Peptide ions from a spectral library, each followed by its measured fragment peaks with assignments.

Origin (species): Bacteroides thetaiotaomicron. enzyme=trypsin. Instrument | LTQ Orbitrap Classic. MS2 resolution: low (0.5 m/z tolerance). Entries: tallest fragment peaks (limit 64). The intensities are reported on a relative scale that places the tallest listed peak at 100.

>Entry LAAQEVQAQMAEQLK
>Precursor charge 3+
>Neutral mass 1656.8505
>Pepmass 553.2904
535.61  100 (b10++)
534.36  60
693.30  54
756.45  52 (b14++)
588.35  36 (y5)
448.40  32
543.69  31
349.14  30
599.25  25
272.26  25
719.42  23 (y6)
523.96  20 (y9++)
517.36  19 (y4)
612.33  18 (b6)
442.34  18
939.44  17 (b9)
740.47  14 (b7)
540.86  13
439.27  13
571.29  13 (b11++ or y5-NH3)
459.93  12 (y8++)
699.87  12 (b13++)
544.57  11
470.27  11 (b9++)
693.95  11
627.92  10
525.56  10
387.20  9
250.11  9
515.18  9
406.26  9 (b8++)
642.26  9
529.50  9
530.59  8
635.92  8 (b12++)
420.31  8
513.08  8
536.57  8
370.54  7
541.53  7
684.35  7
599.90  7
514.27  7
636.89  7
447.68  7
435.28  7
508.35  6
847.49  6 (y7)
421.26  6
573.29  6 (y10++)
747.46  6 (b14-H2O++)
360.36  6 (y6++)
403.40  6
463.28  6
516.33  6
388.30  6
538.84  6
737.37  6 (y13++)
918.26  5
630.41  5
736.69  5
424.36  5 (y7++)
385.48  5
328.12  5
$$$$
Match probability: 0.99

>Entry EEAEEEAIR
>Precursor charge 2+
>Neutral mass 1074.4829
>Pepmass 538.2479
617.41  100 (y5)
883.28  81
488.40  56 (y4)
359.31  51 (y3)
520.40  48
770.24  48
528.60  47
519.44  47
175.11  39 (y1)
441.16  35 (b4-H2O)
288.24  32 (y2)
529.39  27
699.21  25 (b6-H2O)
746.41  22 (y6)
817.47  21 (y7)
409.31  19 (y7++)
570.12  18 (b5-H2O)
312.20  16 (b3-H2O)
201.08  13
330.22  12 (b3)
833.55  11
391.32  10
259.17  9 (b2)
449.27  7
599.36  6 (y5-H2O)
530.16  6
241.15  6 (b2-H2O)
400.33  6
511.31  6
502.19  6
510.51  6
901.32  5
865.30  5
526.18  5
278.20  5
423.31  5
481.45  5
834.55  5
373.76  4 (y6++)
752.27  4
408.59  4
277.29  4
334.25  4
762.41  4
432.36  4
363.26  4
506.27  3
516.10  3
261.29  3
388.21  3
311.17  3
728.55  3
518.84  3
435.14  3
681.41  3
260.21  3
463.32  3
788.37  3 (b7)
242.20  3
618.41  3 (y5 isotope)
493.40  3
306.26  3
501.20  3
333.31  3
$$$$
Match probability: 0.99